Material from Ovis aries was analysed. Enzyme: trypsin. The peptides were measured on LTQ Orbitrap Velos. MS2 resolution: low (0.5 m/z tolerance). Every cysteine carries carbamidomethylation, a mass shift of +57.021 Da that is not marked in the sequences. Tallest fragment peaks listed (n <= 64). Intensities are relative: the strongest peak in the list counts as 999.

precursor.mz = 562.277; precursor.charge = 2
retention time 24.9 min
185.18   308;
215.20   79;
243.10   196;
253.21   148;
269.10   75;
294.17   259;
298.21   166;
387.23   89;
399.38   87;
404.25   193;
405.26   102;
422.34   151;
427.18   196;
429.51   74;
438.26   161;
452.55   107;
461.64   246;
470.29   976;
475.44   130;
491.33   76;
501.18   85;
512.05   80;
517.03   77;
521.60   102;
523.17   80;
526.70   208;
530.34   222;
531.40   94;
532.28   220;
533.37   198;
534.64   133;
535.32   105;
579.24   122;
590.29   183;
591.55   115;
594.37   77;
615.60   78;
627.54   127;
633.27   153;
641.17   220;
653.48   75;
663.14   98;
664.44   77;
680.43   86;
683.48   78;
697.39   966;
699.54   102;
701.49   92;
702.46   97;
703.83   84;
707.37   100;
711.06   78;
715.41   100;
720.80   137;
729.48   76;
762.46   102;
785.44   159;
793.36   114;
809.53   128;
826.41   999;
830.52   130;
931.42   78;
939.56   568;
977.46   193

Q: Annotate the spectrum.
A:
- 185.18: b2
- 294.17: y2
- 298.21: b3
- 404.25: y3-H2O
- 422.34: y3
- 470.29: y7++
- 697.39: y5
- 702.46: b6
- 826.41: y6
- 830.52: b7
- 939.56: y7
- 977.46: b8

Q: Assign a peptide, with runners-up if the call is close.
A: ALLEM[+15.9949]QQM[+15.9949]K
Probability correct: 0.99
Lower-ranked matches: -

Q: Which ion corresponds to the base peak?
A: Assignment for m/z 826.41: y6, i.e. the last 6 residues (EMQQMK), charge 1+.